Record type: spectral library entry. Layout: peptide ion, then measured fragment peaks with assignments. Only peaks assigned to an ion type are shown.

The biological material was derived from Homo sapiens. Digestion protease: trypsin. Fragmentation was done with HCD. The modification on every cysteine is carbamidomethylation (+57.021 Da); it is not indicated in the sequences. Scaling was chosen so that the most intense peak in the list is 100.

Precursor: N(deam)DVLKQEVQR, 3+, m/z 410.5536
[175.119, 16] (y1); [185.165, 14] (internal VL-CO); [187.108, 20] (internal DV-CO); [203.066, 18] (a2); [213.159, 5] (internal VL);
[215.103, 6] (internal DV); [228.134, 1] (internal VQ); [231.061, 52] (b2); [242.186, 18] (internal LK); [258.108, 3] (internal QE);
[286.150, 9] (y2-NH3); [302.134, 6] (a3); [303.177, 33] (y2); [321.172, 5] (y5-H2O^2+); [330.129, 11] (b3);
[370.244, 6] (internal LKQ); [385.218, 4] (y3-NH3); [385.711, 14] (y6-NH3^2+); [394.224, 56] (y6^2+); [402.245, 31] (y3);
[441.761, 2] (y7-H2O^2+); [442.254, 17] (y7-NH3^2+); [443.213, 3] (b4); [450.766, 55] (y7^2+); [469.311, 2] (internal VLKQ);
[491.787, 7] (y8-NH3^2+); [499.285, 1] (internal LKQE); [500.300, 36] (y8^2+); [513.278, 3] (y4-H2O); [531.288, 45] (y4);
[548.807, 2] (y9-H2O^2+); [549.302, 6] (y9-NH3^2+); [557.814, 26] (y9^2+); [641.335, 9] (y5-H2O); [642.319, 22] (y5-NH3);
[659.346, 100] (y5); [681.351, 2] (b6-H2O); [699.369, 3] (b6); [770.413, 3] (y6-NH3); [787.440, 28] (y6);
[828.409, 3] (b7); [900.521, 3] (y7)
ID confidence: 0.99

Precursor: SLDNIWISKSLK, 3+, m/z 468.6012
[129.102, 7] (y1-H2O); [130.086, 5] (y1-NH3); [147.113, 7] (y1); [159.092, 15] (imm(W)); [173.128, 100] (a2);
[200.139, 6] (internal NI-CO); [201.123, 15] (b2); [202.082, 4] (internal DN-CO); [216.134, 5] (internal SK); [228.134, 2] (internal NI);
[230.077, 47] (internal DN); [260.195, 2] (y2); [272.175, 5] (internal IW-CO); [298.139, 3] (b3-H2O); [300.171, 5] (internal IW);
[329.219, 2] (y3-H2O); [343.161, 16] (internal LDN); [347.228, 8] (y3); [416.252, 3] (internal ISKS); [422.751, 2] (y7-NH3^2+);
[430.192, 2] (b4); [431.261, 3] (y7^2+); [475.325, 3] (y4); [487.804, 4] (y8^2+); [515.294, 2] (internal WISK);
[529.243, 5] (internal DNIW); [544.347, 3] (y5-H2O); [544.826, 3] (y9^2+); [545.330, 3] (y5-NH3); [562.356, 23] (y5);
[593.330, 2] (y10-H2O^2+); [593.829, 5] (y10-NH3^2+); [602.339, 19] (y10^2+); [675.439, 26] (y6); [843.510, 2] (y7-H2O);
[861.517, 40] (y7); [974.607, 4] (y8)
ID confidence: 0.99

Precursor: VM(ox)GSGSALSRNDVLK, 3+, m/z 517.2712
[129.102, 9] (y1-H2O); [130.086, 9] (y1-NH3); [147.113, 18] (y1); [183.113, 9] (b2-CH4SO); [205.064, 3] (internal M(ox)G);
[242.186, 2] (y2-H2O); [247.111, 9] (b2); [260.196, 11] (y2); [304.132, 2] (b3); [359.264, 7] (y3);
[416.237, 2] (y7^2+); [472.778, 3] (y8^2+); [484.248, 5] (y14^3+); [495.938, 21] (p-CH4SO^3+); [508.298, 3] (y9^2+);
[551.816, 3] (y10^2+); [580.324, 9] (y11^2+); [596.276, 4] (b12^2+); [623.841, 10] (y12^2+); [643.345, 5] (y13-H2O^2+);
[652.351, 100] (y13^2+); [693.869, 17] (y14-CH4SO^2+); [716.869, 2] (y14-H2O^2+); [725.867, 28] (y14^2+); [831.468, 4] (y7);
[944.543, 3] (y8); [1015.582, 2] (y9); [1127.543, 2] (b12-CH4SO); [1191.548, 2] (b12)
ID confidence: 0.99